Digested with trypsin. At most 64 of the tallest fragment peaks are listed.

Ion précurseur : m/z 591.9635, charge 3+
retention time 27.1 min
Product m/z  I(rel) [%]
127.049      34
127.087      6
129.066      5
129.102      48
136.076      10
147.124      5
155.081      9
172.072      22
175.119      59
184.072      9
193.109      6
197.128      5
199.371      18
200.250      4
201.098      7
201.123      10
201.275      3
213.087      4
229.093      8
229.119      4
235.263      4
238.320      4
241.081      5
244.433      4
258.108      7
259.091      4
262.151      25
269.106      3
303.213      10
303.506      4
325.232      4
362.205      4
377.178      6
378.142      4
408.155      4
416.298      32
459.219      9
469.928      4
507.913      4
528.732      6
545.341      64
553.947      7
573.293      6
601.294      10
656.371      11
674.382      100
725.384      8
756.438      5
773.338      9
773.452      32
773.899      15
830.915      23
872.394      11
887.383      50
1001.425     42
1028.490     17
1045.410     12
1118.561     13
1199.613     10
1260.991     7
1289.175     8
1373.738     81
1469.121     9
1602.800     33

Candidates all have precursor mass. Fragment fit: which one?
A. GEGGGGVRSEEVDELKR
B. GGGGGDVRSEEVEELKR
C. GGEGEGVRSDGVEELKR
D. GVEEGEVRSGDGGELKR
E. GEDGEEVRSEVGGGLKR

Answer: B
Matched fragment ions of the b and y series: 4 for A, 12 for B, 7 for C, 4 for D and 3 for E.

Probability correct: 0.99
Fragment matches:
ion	m/z
y5	674.382
y11	1373.738
y4	545.341
y1	175.119
b11	1001.425
y14	1602.800
y3	416.298
y6	773.452
b3	172.072
y9	1118.561
y5-18	656.371
y2	303.213
EV-28 internal	201.123
b4	229.093
y15^3	553.947
a4	201.098
EE-18 internal	241.081
EV internal	229.119
EE internal	259.091